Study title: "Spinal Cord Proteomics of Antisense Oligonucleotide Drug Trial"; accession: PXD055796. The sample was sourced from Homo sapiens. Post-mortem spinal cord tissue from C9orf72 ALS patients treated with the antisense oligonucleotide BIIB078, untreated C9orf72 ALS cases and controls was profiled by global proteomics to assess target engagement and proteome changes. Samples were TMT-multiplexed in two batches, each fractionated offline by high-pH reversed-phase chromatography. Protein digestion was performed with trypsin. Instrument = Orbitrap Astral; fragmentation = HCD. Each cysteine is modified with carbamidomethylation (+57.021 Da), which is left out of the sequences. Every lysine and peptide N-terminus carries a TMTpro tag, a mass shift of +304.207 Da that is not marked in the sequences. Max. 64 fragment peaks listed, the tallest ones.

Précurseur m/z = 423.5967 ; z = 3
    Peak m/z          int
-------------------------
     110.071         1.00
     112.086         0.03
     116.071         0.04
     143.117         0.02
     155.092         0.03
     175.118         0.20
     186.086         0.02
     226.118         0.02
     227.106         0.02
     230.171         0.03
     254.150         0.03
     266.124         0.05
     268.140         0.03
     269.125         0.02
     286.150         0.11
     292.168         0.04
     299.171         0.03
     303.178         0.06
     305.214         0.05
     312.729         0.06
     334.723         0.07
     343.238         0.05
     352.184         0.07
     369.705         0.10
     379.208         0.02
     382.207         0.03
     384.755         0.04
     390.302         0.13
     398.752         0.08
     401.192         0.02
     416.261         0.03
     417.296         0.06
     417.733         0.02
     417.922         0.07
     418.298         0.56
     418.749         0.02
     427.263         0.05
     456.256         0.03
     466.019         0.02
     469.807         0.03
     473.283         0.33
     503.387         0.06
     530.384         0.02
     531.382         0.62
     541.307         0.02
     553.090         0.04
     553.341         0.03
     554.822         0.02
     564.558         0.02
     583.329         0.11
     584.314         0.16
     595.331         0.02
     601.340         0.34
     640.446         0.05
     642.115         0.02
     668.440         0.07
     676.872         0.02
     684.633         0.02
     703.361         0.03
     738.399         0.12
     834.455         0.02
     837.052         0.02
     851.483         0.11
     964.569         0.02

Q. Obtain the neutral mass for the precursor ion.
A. The expression (m/z − 1.00728) × 3 evaluates to 1267.768 Da.

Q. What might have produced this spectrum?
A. LLHQGIQR [0.99]

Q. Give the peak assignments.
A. 110.071 = H immonium; 112.086 = R-NH3 immonium; 175.118 = y1; 186.086 = int(QG); 266.124 = int(HQ); 286.150 = y2-NH3; 299.171 = int(QGI); 303.178 = y2; 305.214 = whole tag; 334.723 = b3++; 369.705 = y6++; 379.208 = int(LHQ); 390.302 = a1; 398.752 = b4++; 416.261 = y3; 417.733 = y7-NH3++; 417.922 = precursor-NH3+++; 418.298 = b1; 418.749 = b5-NH3++; 427.263 = b5++; 456.256 = y4-NH3; 473.283 = y4; 503.387 = a2; 531.382 = b2; 584.314 = y5-NH3; 601.340 = y5; 640.446 = a3; 668.440 = b3; 738.399 = y6; 834.455 = y7-NH3; 851.483 = y7

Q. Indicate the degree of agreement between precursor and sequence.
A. We calculate m/z 423.5968, so the error is -0.2 ppm.